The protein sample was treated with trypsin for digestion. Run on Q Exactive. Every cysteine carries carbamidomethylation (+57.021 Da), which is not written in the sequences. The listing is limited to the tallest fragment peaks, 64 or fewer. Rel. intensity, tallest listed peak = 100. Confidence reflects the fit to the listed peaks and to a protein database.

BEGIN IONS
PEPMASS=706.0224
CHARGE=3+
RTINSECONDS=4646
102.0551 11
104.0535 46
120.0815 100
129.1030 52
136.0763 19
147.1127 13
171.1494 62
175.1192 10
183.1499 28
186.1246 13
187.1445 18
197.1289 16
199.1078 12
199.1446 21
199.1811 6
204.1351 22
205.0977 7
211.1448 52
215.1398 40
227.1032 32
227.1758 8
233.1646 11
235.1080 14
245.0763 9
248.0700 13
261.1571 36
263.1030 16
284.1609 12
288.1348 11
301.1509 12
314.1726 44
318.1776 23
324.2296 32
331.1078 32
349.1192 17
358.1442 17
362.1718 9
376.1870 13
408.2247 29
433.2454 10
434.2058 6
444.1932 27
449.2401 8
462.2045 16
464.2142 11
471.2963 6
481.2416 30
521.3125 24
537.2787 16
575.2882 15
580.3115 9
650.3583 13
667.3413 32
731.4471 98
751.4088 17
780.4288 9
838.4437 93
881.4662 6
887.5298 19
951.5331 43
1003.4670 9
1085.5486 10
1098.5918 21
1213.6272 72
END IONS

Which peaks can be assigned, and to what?
147.11 y1; 204.14 y2; 318.18 y3; 481.24 y4; 580.31 y5; 667.34 y6; 780.43 y7; 881.47 y8; 248.07 b2; 349.12 b3; 462.20 b4; 575.29 b5; 129.10 y1-H2O; 186.12 y2-H2O; 301.15 y3-NH3; 464.21 y4-NH3; 331.11 b3-H2O; 444.19 b4-H2O; 434.21 a4; 324.23 internal IIP; 358.14 internal PEM; 449.24 internal FTIS; 102.06 immonium E; 104.05 immonium M; 120.08 immonium F; 136.08 immonium Y

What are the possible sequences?
CSTIIPEMVGFTISVYNGK
Chance of being right: 99%
Other contenders: none
Probably mixed in: VVDFLSTLFQSR (2+, m/z 706.39): 175.12 y1; 199.14 b2; 314.17 b3; 537.28 y4; 751.41 y6; 838.44 y7; 951.53 y8; 1098.59 y9; 1213.63 y10